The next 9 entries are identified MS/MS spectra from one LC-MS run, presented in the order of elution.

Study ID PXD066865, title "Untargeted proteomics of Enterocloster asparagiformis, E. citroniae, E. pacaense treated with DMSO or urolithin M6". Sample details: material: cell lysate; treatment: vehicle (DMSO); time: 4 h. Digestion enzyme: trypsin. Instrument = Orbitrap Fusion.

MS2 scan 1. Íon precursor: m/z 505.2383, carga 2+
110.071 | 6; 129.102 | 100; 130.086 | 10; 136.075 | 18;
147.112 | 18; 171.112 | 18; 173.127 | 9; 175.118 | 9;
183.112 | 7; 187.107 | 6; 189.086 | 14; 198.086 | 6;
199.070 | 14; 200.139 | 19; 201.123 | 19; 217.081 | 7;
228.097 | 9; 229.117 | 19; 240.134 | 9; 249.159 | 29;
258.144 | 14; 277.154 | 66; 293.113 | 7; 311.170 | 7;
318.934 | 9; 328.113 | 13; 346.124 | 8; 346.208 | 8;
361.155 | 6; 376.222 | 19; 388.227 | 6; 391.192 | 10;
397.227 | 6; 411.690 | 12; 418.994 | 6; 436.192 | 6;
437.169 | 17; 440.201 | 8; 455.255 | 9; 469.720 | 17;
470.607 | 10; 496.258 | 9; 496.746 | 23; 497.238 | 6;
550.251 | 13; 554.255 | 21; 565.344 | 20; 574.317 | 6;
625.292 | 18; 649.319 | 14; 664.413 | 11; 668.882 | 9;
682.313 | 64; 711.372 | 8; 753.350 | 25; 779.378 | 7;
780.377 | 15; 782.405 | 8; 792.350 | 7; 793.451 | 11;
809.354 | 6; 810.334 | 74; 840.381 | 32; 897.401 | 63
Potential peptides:
* AKC[+58.0055]VIC[+58.0055]EK (probable, 90%)
Species: Enterocloster citroniae
Assignments:
129.10  y1-H2O
810.33  y6
200.14  b2
147.11  y1
469.72  y7²⁺
437.17  y3
649.32  y5
258.14  y2-H2O
550.25  y4
130.09  y1-NH3
183.11  b2-NH3
361.16  b3

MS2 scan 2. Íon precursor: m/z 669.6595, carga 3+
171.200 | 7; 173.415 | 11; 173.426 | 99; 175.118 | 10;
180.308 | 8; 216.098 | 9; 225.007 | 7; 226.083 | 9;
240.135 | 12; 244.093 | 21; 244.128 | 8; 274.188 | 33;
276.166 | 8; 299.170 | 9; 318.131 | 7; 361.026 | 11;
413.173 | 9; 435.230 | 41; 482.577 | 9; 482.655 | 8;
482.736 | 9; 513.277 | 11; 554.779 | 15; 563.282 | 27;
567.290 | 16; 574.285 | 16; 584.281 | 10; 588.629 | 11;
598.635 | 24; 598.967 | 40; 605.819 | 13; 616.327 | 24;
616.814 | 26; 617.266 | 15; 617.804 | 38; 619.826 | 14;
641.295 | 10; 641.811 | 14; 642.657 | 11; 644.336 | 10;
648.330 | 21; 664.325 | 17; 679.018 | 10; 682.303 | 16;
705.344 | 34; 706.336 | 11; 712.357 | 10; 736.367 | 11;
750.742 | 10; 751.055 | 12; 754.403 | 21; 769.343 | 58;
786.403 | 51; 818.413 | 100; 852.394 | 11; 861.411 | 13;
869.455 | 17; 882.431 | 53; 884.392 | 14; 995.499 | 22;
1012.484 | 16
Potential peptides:
* NEKPDANDKIISGM(+15.99)VM(+15.99)GR (secure, 99%)
Precursor error: +0.3 ppm
Species: [Clostridium] asparagiforme
Assignments:
769.34  b7
882.43  y8
563.28  b10²⁺
995.50  y9
244.09  b2
648.33  precursor-CH4SO³⁺
682.30  y6
1012.48  b9
884.39  b8
619.83  b11²⁺
588.63  y16³⁺
175.12  y1
641.30  int. PDANDK
712.36  y13²⁺
226.08  b2-H2O
216.10  a2

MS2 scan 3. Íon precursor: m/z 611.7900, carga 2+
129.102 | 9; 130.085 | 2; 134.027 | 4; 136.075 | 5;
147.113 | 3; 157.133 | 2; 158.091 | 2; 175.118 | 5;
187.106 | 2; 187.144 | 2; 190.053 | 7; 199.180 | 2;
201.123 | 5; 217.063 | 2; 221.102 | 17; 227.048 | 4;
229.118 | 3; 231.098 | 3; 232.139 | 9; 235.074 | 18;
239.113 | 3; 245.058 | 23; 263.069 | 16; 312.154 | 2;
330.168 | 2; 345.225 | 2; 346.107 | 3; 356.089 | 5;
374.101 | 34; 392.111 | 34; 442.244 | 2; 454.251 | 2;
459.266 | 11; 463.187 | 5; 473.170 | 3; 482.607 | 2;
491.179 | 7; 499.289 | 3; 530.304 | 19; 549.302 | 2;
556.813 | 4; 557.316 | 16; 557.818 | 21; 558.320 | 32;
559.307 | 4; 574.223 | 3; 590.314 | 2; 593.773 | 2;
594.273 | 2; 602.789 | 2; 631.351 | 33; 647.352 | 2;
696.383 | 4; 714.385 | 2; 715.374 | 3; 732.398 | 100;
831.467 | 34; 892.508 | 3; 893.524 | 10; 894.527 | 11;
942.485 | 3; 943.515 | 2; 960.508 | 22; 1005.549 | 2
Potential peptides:
* C[+58.0055]TEVTTANIGR (probable, 90%)
Species: Enterocloster citroniae
Assignments:
732.40  y7
831.47  y8
374.10  b3-H2O
392.11  b3
631.35  y6
245.06  b2-H2O
960.51  y9
530.30  y5
235.07  a2
263.07  b2
459.27  y4
232.14  y2
491.18  b4
175.12  y1
201.12  int. VT
463.19  a4
134.03  a1
229.12  int. EV
231.10  int. TE
715.37  y7-NH3
473.17  b4-H2O
602.79  precursor-H2O²⁺
312.15  int. TEV-H2O
714.39  y7-H2O
345.23  y3
330.17  int. TEV
158.09  y1-NH3
442.24  y4-NH3

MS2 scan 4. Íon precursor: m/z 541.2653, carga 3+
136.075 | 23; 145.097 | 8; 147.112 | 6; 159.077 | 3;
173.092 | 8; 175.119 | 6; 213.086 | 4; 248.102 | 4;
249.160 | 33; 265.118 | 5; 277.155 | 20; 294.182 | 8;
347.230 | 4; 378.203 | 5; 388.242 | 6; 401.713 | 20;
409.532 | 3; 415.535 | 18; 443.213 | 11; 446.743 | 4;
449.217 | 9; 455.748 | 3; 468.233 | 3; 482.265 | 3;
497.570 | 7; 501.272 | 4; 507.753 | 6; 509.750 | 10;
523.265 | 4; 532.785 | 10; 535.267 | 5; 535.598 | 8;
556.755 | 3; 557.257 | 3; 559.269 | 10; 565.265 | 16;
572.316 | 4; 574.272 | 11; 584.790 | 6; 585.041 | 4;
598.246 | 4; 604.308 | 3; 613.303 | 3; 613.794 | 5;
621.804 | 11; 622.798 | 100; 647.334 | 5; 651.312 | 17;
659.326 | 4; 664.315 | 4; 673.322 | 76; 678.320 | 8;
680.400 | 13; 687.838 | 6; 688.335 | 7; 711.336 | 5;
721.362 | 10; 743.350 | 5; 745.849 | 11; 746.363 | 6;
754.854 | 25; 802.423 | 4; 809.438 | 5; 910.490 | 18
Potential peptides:
* IYTPETDLGEDRGR (secure, 99%)
Precursor error: -0.2 ppm
Species: Enterocloster hominis
Assignments:
622.80  y11²⁺
673.32  y12²⁺
249.16  a2
754.85  y13²⁺
136.08  immonium Y
401.71  y7²⁺
277.16  b2
415.54  y11³⁺
565.27  y10-H2O²⁺
745.85  y13-H2O²⁺
574.27  y10²⁺
509.75  y9²⁺
449.22  y12³⁺
535.60  precursor-H2O³⁺ isotope
175.12  y1
388.24  y3
613.79  y11-H2O²⁺
378.20  b3
535.27  precursor-H2O³⁺
265.12  int. YT
802.42  y7
664.32  y12-H2O²⁺

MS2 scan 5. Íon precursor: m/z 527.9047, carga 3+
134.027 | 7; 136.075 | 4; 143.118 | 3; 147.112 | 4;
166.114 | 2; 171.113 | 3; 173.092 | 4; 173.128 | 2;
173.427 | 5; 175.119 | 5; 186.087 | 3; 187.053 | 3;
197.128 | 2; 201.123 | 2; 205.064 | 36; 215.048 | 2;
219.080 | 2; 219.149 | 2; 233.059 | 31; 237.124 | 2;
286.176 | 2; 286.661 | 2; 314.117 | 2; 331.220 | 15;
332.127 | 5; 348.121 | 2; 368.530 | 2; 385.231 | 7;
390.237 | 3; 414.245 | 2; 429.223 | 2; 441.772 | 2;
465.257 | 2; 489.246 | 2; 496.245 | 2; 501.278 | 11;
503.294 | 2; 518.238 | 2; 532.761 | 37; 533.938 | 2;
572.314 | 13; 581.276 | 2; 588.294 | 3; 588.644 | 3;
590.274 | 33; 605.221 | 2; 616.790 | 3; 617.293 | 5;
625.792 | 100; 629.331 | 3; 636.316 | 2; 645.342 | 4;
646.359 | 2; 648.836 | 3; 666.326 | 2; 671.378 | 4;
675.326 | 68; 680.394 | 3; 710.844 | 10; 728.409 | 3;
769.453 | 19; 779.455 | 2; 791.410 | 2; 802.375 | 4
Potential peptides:
* C[+58.0055]AVADSC[+58.0055]AVSLDRR (probable, 90%)
Assignments:
625.79  y11²⁺
675.33  y12²⁺
532.76  y9²⁺
205.06  a2
590.27  y10²⁺
233.06  b2
331.22  y2
710.84  y13²⁺
134.03  a1
175.12  y1
332.13  b3
629.33  y5-NH3
143.12  int. AV-CO
171.11  int. AV
616.79  y11-H2O²⁺
728.41  y6-NH3
314.12  b3-H2O
489.25  y8²⁺
215.05  b2-H2O
605.22  b6
173.13  int. SL-CO
201.12  int. SL
666.33  y12-H2O²⁺
166.11  y2²⁺
646.36  y5
429.22  y3-NH3

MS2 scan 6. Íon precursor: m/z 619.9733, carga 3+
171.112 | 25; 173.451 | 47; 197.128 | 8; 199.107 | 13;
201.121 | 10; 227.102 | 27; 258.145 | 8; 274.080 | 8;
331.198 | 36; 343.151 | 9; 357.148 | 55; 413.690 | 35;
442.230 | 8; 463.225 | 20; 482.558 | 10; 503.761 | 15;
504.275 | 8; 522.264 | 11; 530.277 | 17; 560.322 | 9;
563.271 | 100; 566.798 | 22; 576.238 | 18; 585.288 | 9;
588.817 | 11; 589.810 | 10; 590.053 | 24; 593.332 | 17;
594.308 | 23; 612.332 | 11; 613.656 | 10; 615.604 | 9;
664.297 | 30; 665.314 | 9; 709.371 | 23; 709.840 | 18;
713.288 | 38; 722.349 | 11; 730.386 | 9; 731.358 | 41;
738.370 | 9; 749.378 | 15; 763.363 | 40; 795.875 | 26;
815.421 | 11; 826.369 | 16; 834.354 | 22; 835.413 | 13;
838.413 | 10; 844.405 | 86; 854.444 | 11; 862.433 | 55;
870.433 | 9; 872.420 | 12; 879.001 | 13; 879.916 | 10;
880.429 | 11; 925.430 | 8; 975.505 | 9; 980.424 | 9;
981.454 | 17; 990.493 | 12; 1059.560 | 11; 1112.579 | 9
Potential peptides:
* VAPEYADHIVVC[+58.0055]TAPSK (probable, 90%)
Species: [Clostridium] asparagiforme
Assignments:
563.27  y15³⁺
844.41  y15²⁺
862.43  y8
731.36  y13²⁺
763.36  y7
713.29  int. PEYADH
331.20  y3
664.30  y6
795.88  y14²⁺
171.11  b2
722.35  y13-H2O²⁺
879.92  y16²⁺
975.51  y9
1112.58  y10

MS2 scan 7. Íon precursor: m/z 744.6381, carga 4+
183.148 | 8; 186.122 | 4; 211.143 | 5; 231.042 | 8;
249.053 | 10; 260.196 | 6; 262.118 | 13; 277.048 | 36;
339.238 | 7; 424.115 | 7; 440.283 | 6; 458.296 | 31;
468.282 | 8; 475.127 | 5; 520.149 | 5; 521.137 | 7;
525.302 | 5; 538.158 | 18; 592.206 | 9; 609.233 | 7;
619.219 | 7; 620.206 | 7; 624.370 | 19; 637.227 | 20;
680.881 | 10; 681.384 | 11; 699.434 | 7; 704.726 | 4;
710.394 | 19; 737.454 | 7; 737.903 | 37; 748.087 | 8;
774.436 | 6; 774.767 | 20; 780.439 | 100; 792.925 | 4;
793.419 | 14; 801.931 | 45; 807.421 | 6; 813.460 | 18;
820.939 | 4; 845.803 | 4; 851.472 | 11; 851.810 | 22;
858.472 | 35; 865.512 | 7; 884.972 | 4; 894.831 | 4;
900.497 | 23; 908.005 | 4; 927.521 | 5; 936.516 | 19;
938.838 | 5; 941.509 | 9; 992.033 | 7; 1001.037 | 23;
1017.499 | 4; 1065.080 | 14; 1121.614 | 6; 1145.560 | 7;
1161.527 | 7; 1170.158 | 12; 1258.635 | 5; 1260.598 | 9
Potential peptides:
* C[+58.0055]DFNVPLKEGVIQNYNRIDGAIPTIK (probable, 90%)
Assignments:
780.44  y21³⁺
801.93  y14²⁺
737.90  y13²⁺
277.05  b2
858.47  y15²⁺
458.30  y4
900.50  y24³⁺
1001.04  y18²⁺
851.81  y23³⁺ isotope
637.23  b5
936.52  y17²⁺
624.37  int. PLKEGV
710.39  y19³⁺
813.46  y22³⁺
538.16  b4
1065.08  y19²⁺
793.42  y14-NH3²⁺
262.12  int. FN
1170.16  y21²⁺
851.47  y23³⁺
681.38  y12²⁺ isotope
249.05  a2
680.88  y12²⁺
1260.60  b11
183.15  int. PL-CO
748.09  y20³⁺
468.28  int. PLKE
339.24  int. PLK
620.21  b5-NH3
1161.53  b10
699.43  y7
992.03  y18-H2O²⁺
424.12  b3
619.22  b5-H2O
609.23  a5
260.20  y2
440.28  y4-H2O
525.30  int. PLKEG
927.52  y17-H2O²⁺
938.84  y25³⁺
520.15  b4-H2O
211.14  int. PL
908.01  y16²⁺
792.93  y14-H2O²⁺

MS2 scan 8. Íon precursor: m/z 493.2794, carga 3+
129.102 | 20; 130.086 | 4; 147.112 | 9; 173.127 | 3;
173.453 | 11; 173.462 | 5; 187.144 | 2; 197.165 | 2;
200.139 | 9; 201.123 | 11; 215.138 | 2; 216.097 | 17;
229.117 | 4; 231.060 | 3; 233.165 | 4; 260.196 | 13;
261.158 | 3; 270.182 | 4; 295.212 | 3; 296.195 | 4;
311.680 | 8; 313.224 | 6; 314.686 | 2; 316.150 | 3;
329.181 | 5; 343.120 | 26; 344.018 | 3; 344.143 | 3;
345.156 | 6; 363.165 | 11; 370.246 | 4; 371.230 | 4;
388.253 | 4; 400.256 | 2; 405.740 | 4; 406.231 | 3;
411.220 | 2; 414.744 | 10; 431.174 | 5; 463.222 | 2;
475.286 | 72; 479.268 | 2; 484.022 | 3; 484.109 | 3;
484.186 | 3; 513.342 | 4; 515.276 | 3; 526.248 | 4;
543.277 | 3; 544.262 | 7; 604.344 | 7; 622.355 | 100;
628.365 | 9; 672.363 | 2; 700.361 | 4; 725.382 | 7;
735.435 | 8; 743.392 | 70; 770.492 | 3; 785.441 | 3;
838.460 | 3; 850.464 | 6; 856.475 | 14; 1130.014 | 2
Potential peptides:
* AKLSLDDLFSQIK (secure, 99%)
Precursor error: -1.6 ppm
Assignments:
622.36  y5
475.29  y4
743.39  b7
129.10  y1-H2O
216.10  int. SQ
856.48  b8
260.20  y2
201.12  int. LS
363.17  int. FSQ
200.14  b2
147.11  y1
628.37  b6
311.68  y5²⁺
735.44  y6
604.34  y5-H2O
725.38  b7-H2O
850.46  y7
313.22  b3
345.16  int. FSQ-H2O
431.17  int. SLDD
329.18  int. SQI
388.25  y3
370.25  y3-H2O
229.12  int. LD
233.17  int. LF-CO
130.09  y1-NH3
371.23  y3-NH3
513.34  b5
296.20  b3-NH3
261.16  int. LF
316.15  int. SLD
231.06  int. DD
173.13  int. LS-CO
838.46  b8-H2O
344.14  int. LDD
295.21  b3-H2O
400.26  b4
314.69  b6²⁺

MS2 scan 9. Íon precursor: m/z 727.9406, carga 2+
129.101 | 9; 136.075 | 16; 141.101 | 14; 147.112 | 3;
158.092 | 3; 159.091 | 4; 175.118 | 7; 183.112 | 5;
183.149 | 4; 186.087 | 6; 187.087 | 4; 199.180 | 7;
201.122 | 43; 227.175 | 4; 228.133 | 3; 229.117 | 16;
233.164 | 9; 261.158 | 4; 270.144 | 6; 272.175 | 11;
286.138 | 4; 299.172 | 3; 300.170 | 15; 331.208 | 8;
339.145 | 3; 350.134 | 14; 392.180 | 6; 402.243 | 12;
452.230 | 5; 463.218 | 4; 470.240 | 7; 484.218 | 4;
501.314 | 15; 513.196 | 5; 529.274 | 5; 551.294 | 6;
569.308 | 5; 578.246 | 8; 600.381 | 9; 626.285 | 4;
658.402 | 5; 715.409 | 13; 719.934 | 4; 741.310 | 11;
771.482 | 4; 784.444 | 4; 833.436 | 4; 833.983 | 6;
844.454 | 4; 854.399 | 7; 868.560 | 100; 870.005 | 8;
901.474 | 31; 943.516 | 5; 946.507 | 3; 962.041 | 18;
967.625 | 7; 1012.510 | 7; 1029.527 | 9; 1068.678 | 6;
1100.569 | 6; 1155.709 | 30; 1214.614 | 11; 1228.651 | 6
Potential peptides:
* LWSTVPIIVISAR (probable, 90%)
Precursor error: +0.7 ppm
Species: [Clostridium] asparagiforme
Assignments:
868.56  y8
1155.71  y11
300.17  b2
272.18  a2
470.24  b4-H2O
175.12  y1
967.63  y9
1068.68  y10
569.31  b5-H2O
159.09  immonium W
158.09  y1-NH3